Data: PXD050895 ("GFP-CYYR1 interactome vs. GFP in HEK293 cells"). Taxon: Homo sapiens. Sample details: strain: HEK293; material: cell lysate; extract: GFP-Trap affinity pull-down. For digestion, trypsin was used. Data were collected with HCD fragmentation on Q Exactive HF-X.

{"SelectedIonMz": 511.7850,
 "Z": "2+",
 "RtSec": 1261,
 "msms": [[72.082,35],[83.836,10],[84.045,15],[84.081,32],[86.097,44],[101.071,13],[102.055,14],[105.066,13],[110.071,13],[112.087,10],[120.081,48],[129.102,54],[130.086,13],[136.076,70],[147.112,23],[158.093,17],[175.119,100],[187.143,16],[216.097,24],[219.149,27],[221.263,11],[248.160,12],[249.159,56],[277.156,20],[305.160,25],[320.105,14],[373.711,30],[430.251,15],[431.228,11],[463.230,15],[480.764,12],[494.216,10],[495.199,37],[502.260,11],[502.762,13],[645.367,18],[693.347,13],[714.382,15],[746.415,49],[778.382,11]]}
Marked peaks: 175.12 -> y1, 645.37 -> y6, 746.42 -> y7, 373.71 -> y7^2, 430.25 -> y8^2, 277.16 -> b2, 158.09 -> y1-NH3, 249.16 -> a2, 72.08 -> imm. V, 84.05 -> imm. E-H2O, 84.08 -> imm. K-NH3, 86.10 -> imm. L/I, 102.06 -> imm. E, 112.09 -> imm. R-NH3, 136.08 -> imm. Y
Plausible peptides:
1. YLTGEKGVR, 98%
Mods: none
Theoretical neutral mass: 1021.5556 Da
Mass error: -0.2 ppm
Matched intensity: 53%
Backbone bonds with an ion: 4 of 8
Organism: Homo sapiens
Neutral mass: 1021.555 Da
Residues whose order the peaks leave open: G4-V8